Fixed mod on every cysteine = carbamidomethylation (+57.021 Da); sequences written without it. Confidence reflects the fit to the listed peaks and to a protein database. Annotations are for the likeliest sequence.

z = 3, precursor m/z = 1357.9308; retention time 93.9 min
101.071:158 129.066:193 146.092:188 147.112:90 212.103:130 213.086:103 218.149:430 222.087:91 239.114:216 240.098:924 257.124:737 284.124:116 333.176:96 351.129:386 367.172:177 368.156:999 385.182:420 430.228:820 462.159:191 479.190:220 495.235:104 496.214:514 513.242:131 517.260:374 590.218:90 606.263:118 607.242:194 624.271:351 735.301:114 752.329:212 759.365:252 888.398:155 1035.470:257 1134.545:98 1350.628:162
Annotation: b3 = 368.16, b2 = 240.10, y4 = 430.23, int QQ = 257.12, b4 = 496.21, y2 = 218.15, int QQQ = 385.18, b3-NH3 = 351.13, y5 = 517.26, b5 = 624.27, y9 = 1035.47, y7 = 759.37, b4-NH3 = 479.19, b6 = 752.33, b5-NH3 = 607.24, imm. Q = 101.07, y8 = 888.40, int QQQQ = 513.24, a2 = 212.10, b5-H2O = 606.26, int PDA = 284.12, b6-NH3 = 735.30, int PD = 213.09, y10 = 1134.55, y3 = 333.18, b2-H2O = 222.09, y1 = 147.11
What it could be:
1. [Gln->pyro-Glu]-QQQQQQQQQQQEQQHSSFEDELSEVFENQSPDAK (90%)
Modified residues: cyclisation to pyroglutamate on the N-terminus
Mass error: -1.1 ppm
Share of listed intensity explained: 87%
Backbone bonds with an ion: 14 of 33
Protein's organism: Mus musculus
Order not shown by the fragments: Q1-Q2, Q7-E24, N28-Q29

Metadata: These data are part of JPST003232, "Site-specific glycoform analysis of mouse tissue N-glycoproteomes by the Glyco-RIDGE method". The sample was obtained from Mus musculus. Sample conditions: material: stomach. Digestion enzyme: trypsin. For these measurements the instrument was LTQ Orbitrap Velos.